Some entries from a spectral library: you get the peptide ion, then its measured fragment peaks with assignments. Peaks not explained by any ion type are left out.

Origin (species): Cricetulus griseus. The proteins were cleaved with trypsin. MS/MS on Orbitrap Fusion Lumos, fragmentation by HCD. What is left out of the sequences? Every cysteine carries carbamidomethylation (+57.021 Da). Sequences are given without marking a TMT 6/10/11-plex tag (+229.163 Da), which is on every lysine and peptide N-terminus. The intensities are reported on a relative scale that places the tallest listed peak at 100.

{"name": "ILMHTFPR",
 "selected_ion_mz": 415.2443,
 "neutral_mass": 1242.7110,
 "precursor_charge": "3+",
 "peak_list": {"120.081": [8, "imm F"], "158.092": [7, "y1-NH3"], "175.119": [23, "y1"], "221.103": [4, "int. HT-H2O"], "221.128": [10, "int. TF-CO"], "230.170": [89, "whole tag"], "239.114": [4, "int. HT"], "249.123": [3, "int. TF"], "255.145": [38, "y2-NH3"], "269.107": [4, "int. MH"], "272.172": [24, "y2"], "315.260": [43, "a1"], "320.172": [6, "y5-H2O++"], "343.255": [100, "b1"], "402.213": [5, "y3-NH3"], "419.240": [12, "y3"], "428.343": [10, "a2"], "456.338": [85, "b2"], "520.288": [31, "y4"], "559.384": [6, "a3"], "587.379": [33, "b3"], "639.337": [9, "y5-H2O"], "657.347": [9, "y5"], "770.375": [3, "y6-H2O"]}}
Match probability: 99%

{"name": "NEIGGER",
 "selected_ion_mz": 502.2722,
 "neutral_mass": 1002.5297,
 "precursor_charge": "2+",
 "peak_list": {"158.092": [25, "y1-NH3"], "175.119": [97, "y1"], "230.170": [100, "whole tag"], "244.093": [6, "int. GGE"], "316.219": [7, "a1"], "344.214": [19, "b1"], "401.178": [13, "y4-NH3"], "418.205": [17, "y4"], "445.261": [24, "a2"], "473.256": [76, "b2"], "493.268": [8, "precursor-H2O++"], "493.760": [6, "precursor-NH3++"], "531.289": [36, "y5"], "558.346": [9, "a3"], "586.341": [27, "b3"], "643.362": [25, "b4"], "660.332": [14, "y6"], "672.389": [6, "a5"], "700.384": [40, "b5"], "801.431": [21, "a6"], "829.427": [22, "b6"]}}
Match probability: 99%